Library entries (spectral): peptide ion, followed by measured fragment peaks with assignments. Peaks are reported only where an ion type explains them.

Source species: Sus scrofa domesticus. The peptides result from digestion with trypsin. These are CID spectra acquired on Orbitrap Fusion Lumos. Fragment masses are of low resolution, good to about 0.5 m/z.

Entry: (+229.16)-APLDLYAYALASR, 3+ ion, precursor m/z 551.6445
262.15, 245 <y2> / 333.15, 309 <y3> / 376.24, 166 <y7^2> / 446.19, 251 <y4> / 451.79, 381 <b6^2> / 457.72, 75 <y8^2>
487.34, 654 <b7^2> / 517.18, 260 <y5> / 568.89, 307 <b8^2> / 604.43, 925 <b9^2> / 626.47, 111 <b4> / 660.94, 759 <b10^2>
680.44, 289 <y6> / 696.42, 999 <b11^2> / 739.91, 416 <b12^2> / 751.39, 158 <y7>
Match confidence: secure, 99%